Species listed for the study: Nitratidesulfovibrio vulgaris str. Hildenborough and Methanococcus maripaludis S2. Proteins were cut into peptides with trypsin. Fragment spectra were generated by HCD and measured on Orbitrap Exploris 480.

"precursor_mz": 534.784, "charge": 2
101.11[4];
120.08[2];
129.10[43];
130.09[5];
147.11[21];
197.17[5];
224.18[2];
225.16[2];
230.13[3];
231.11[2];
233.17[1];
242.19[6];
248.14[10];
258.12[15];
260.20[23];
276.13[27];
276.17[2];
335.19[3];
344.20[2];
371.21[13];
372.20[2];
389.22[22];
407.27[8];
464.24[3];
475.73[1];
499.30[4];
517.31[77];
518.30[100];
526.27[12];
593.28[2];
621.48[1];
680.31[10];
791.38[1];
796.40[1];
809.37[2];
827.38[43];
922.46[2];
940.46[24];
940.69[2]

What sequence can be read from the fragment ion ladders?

Precursor at m/z 534.784 and 2+, hence neutral mass 1067.553 Da.

In the y series, reading runs from the C-terminus and begins at water plus a proton (19.018):
y1 147.11: +128.09 = K
y3 335.19: +188.08 = a gap consistent with G + M, or S + T
y4 464.24: +129.05 = E
y5 593.28: +129.04 = E
y6 680.31: +87.03 = S
y7 827.38: +147.07 = F
y8 940.46: +113.08 = L/I
From the final y ion to the whole peptide (MH+): 128.10 = K

b ladder, read from the N-terminal end, beginning with a proton (1.007):
b2 242.19: +241.18 = a gap consistent with K + L/I
b(n) 922.46: +680.27 = a gap (residues unknown)
Final b -> MH+ less water: 128.09 = K

The steps fix KLFSEE(188.08 Da)K, where a mass stands for residues that they leave open. I and L are not distinguished.

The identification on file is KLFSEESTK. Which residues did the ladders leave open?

Gap 188.08 -> ST (188.080)
The peptide's calculated mass is 1067.550 Da.

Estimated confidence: 99%
Peak identities: {"a1": 101.11, "F immonium": 120.08, "y1-H2O": 129.10, "y1-NH3": 130.09, "y1": 147.11, "b2-H2O": 224.18, "b2-NH3": 225.16, "b4-NH3^2+": 230.13, "b2": 242.19, "y3": 335.19, "y4": 464.24, "prec-NH3^2+": 526.27, "y5": 593.28, "y6": 680.31, "y7-H2O": 809.37, "y7": 827.38, "b8": 922.46, "y8": 940.46}